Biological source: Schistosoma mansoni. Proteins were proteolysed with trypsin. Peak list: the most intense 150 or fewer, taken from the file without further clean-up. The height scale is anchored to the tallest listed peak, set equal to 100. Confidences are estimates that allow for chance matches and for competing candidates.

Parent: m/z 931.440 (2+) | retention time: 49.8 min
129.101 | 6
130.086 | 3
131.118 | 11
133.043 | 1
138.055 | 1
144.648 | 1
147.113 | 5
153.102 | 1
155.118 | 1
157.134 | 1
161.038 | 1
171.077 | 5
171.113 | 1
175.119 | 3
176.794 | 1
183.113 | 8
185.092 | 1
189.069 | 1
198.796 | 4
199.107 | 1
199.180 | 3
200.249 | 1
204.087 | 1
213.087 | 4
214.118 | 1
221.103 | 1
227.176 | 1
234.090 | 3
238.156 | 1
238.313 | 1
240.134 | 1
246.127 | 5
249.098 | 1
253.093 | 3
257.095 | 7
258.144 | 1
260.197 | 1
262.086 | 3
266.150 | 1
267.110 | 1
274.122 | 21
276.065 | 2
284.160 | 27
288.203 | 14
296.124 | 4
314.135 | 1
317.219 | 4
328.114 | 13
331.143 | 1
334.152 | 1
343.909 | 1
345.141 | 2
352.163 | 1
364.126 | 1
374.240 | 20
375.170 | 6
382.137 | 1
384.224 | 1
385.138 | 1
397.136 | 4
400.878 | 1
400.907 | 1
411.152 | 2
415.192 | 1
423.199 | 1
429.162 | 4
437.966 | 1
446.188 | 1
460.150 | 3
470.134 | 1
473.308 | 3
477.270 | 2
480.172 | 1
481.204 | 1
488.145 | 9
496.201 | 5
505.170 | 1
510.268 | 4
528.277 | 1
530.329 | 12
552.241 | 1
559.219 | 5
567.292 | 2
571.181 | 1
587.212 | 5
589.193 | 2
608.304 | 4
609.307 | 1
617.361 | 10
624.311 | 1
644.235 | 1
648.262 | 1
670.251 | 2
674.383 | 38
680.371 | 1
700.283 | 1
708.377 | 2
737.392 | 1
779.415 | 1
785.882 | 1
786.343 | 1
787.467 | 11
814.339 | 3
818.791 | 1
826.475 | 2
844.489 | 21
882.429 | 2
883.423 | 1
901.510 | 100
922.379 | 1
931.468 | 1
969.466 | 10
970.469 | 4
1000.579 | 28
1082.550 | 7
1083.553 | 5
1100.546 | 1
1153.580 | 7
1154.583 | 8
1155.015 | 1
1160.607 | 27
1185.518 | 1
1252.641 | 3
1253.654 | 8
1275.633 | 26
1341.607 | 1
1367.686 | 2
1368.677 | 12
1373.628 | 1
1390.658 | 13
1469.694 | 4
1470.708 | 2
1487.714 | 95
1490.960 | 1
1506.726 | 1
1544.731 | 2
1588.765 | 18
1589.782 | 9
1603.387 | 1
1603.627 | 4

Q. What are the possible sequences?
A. IC[Carbamidomethyl]TPDDC[Carbamidomethyl]VGGLGSGVGGLK - 99%

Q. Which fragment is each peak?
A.
129.10	y_1-H2O
130.09	y_1-NH3
133.04	imm(C(cam))
147.11	y_1
171.11	int(GL)
185.09	int(PD-CO)
199.11	int(TP)
213.09	int(PD)
214.12	int(VGG)
234.09	int(C[Carbamidomethyl]T-CO)
240.13	int(LGS-H2O)
246.13	a_2
258.14	int(LGS)
260.20	y_2
262.09	int(C[Carbamidomethyl]T)
274.12	b_2
276.07	int(DC[Carbamidomethyl])
296.12	int(TPD-H2O)
314.14	int(TPD)
317.22	y_3
328.11	int(PDD)
374.24	y_4
375.17	b_3
429.16	int(TPDD)
473.31	y_5
488.15	int(PDDC[Carbamidomethyl])
530.33	y_6
587.21	int(PDDC[Carbamidomethyl]V)
617.36	y_7
644.24	int(PDDC[Carbamidomethyl]VG)
674.38	y_8
785.88	y_17-H2O++
787.47	y_9
826.48	y_10-H2O
844.49	y_10
901.51	y_11
1000.58	y_12
1160.61	y_13
1275.63	y_14
1373.63	y_15-NH3
1390.66	y_15
1469.69	y_16-H2O
1470.71	y_16-H2O M+1
1487.71	y_16
1588.77	y_17
1589.78	y_17 M+1

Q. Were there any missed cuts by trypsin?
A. Count: 0.